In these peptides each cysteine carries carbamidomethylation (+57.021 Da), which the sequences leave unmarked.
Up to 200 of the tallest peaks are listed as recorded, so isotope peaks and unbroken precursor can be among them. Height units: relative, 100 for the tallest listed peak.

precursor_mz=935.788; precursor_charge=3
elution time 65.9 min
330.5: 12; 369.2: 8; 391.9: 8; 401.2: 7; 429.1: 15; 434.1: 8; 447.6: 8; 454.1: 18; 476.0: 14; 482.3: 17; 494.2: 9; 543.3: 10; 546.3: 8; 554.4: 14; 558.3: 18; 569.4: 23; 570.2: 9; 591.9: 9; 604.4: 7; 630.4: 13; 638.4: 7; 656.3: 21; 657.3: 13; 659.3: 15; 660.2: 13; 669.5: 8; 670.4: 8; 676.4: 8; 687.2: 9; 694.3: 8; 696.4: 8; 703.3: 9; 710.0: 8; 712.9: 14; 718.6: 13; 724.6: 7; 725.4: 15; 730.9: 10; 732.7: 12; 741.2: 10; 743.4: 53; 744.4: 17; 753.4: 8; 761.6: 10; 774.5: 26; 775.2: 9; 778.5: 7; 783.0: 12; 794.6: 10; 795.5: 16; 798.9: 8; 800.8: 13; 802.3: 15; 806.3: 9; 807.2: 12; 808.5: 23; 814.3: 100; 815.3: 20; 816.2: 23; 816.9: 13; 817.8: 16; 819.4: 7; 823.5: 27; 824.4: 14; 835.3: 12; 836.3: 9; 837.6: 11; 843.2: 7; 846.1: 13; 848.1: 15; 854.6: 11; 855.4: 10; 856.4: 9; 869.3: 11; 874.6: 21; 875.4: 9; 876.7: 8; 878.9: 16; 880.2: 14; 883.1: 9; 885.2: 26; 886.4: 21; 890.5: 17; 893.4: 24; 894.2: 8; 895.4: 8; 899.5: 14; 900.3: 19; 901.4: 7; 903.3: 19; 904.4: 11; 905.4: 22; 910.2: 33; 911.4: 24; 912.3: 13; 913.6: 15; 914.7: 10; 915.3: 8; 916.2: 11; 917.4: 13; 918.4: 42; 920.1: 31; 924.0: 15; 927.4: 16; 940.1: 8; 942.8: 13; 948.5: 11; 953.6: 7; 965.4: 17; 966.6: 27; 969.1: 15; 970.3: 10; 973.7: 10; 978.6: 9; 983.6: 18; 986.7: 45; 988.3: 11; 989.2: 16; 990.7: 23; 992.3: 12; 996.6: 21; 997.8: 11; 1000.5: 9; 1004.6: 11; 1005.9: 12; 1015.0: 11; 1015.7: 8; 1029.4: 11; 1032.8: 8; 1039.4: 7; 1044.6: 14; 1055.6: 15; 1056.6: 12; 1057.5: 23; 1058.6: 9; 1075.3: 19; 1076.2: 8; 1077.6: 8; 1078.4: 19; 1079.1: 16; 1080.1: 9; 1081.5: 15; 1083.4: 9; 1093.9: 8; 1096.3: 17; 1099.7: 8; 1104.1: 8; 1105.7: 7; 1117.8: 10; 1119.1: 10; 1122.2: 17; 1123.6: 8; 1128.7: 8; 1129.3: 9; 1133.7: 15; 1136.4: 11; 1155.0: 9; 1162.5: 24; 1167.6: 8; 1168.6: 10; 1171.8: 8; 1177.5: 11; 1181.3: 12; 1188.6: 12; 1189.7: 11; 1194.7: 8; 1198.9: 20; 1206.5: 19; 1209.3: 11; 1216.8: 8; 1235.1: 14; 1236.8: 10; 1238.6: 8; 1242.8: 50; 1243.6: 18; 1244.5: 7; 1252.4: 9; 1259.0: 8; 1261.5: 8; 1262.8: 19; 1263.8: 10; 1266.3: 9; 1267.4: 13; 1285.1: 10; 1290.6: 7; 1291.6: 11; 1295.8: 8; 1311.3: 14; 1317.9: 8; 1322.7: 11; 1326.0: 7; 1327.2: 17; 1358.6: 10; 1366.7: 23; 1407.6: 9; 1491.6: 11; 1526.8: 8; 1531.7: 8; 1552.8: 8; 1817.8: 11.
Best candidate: EK(+6.02)LCYVALDFENEMATAASSSSLEK(+6.02)
Estimated probability: 99%
Formula: C107[13C]12H189N29O44S2 | Matched intensity: 20% | Cleavages seen: 12 of 24 | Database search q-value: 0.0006 | Precursor neutral mass: 2804.342 Da | Residues whose order the peaks leave open: E1-L8, F10-N12, T16-A17, S22-E24
Interpreted peaks: {"482.3": "y4", "569.4": "y5", "570.2": "y5 13C", "656.3": "y6", "659.3": "y13++", "743.4": "y7", "744.4": "y7 13C", "814.3": "y8", "815.3": "y8 13C", "854.6": "y16++", "910.2": "b15++", "983.6": "b8", "986.7": "y10", "996.6": "b17++", "1039.4": "y11-H2O", "1057.5": "y11", "1058.6": "y11 13C", "1119.1": "b20++", "1162.5": "b21++", "1188.6": "y12", "1189.7": "y12 13C", "1262.8": "b23++ or y23-H2O++", "1327.2": "b24++"}

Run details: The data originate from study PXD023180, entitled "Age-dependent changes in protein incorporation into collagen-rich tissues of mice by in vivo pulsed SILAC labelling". Species sampled: Mus musculus. Bone/cartilage: DTT/IAA, 4 M GuHCl, trypsin; plasma and cryomilled skin: urea/SDS extraction, methanol/chloroform precipitation, trypsin; C18 SPE. Nano-LC (50 cm EASY-Spray, 60 min gradient) on Orbitrap Fusion Lumos or Q Exactive HF. Conditions of this sample: treatment: pulsed SILAC heavy lysine diet. Peptides were generated by digestion with trypsin. The spectra were recorded with CID fragmentation. Expect fragment mass errors of up to 0.5 m/z.